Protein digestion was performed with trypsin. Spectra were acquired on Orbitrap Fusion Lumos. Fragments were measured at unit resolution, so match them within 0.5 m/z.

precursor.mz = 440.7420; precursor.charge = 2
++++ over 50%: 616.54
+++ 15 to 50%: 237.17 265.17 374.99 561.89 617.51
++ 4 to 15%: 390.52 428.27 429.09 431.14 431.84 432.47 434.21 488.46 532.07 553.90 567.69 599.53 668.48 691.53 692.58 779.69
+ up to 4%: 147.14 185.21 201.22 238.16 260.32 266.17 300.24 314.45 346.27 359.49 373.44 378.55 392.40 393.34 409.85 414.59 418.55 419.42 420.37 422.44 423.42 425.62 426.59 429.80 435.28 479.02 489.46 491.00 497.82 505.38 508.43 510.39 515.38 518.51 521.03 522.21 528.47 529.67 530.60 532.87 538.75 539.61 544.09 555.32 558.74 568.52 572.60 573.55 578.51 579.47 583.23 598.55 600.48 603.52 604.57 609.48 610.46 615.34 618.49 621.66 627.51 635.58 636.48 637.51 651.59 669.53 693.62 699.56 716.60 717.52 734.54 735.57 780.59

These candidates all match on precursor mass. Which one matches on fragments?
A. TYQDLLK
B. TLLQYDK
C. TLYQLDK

Option A: TYQDLLK.

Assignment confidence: 0.99
Ion assignments: 237.17 = a2, 265.17 = b2, 373.44 = y3, 393.34 = b3, 431.84 = precursor-H2O 2+, 488.46 = y4, 489.46 = y4 isotope, 508.43 = b4, 599.53 = y5-NH3, 600.48 = y5-NH3 isotope, 616.54 = y5, 617.51 = y5 isotope, 734.54 = b6, 735.57 = b6 isotope, 779.69 = y6, 780.59 = y6 isotope